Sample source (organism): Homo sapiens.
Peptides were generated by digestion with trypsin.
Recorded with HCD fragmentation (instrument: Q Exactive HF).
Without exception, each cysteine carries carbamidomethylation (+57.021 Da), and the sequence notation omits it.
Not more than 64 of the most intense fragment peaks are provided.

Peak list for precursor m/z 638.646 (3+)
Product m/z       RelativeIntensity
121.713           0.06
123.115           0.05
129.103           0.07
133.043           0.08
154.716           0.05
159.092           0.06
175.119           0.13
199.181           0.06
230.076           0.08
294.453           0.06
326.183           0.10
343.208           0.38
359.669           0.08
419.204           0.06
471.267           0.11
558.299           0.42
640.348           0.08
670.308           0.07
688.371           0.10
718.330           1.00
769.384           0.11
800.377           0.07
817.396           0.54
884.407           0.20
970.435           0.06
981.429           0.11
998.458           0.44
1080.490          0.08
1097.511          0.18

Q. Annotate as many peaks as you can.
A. 175.119 y1, 343.208 y3, 471.267 y4, 558.299 y5, 718.330 y6, 359.669 y6^2, 817.396 y7, 640.348 b6, 769.384 b7, 884.407 b8, 998.458 b9, 326.183 y3-NH3, 800.377 y7-NH3, 981.429 b9-NH3, 1080.490 b10-NH3, 230.076 internal DN, 133.043 immonium C(cam), 159.092 immonium W

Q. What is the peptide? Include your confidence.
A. VPSWGLEDNVVCSQPAR (prob. 0.99)